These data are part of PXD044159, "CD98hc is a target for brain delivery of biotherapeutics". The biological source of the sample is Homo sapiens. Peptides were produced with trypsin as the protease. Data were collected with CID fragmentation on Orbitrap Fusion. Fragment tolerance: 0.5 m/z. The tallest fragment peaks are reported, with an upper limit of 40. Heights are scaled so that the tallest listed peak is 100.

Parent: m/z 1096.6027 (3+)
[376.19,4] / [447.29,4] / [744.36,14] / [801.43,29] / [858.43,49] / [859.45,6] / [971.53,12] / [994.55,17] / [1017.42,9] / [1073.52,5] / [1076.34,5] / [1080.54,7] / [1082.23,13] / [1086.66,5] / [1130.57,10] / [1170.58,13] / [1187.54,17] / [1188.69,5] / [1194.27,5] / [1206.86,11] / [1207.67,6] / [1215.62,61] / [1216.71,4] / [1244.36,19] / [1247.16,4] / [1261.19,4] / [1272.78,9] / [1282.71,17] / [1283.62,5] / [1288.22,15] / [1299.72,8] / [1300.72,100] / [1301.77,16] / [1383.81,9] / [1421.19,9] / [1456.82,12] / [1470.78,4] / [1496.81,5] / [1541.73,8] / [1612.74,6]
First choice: [TMT6plex]-LATQSNEITIPVTFESR[Deamidated]AQLGGPEAAK[TMT6plex]
Probability: 0.35
Runners-up: -
Observed mass: 3286.786 Da
Annotated peaks: [(1300.72, "b10"), (1215.62, "b20^2"), (858.43, "y7"), (801.43, "y6"), (1244.36, "b21^2"), (1187.54, "b9"), (1282.71, "b10-18"), (994.55, "y17^2"), (1301.77, "b10 iso1"), (744.36, "y5"), (1170.58, "y10"), (1456.82, "b26^2"), (971.53, "y8"), (1206.86, "b20-18^2"), (1272.78, "b22^2"), (1421.19, "b25^2"), (859.45, "y7 iso1"), (1496.81, "b12"), (1188.69, "b9 iso1"), (447.29, "y2"), (376.19, "y1")]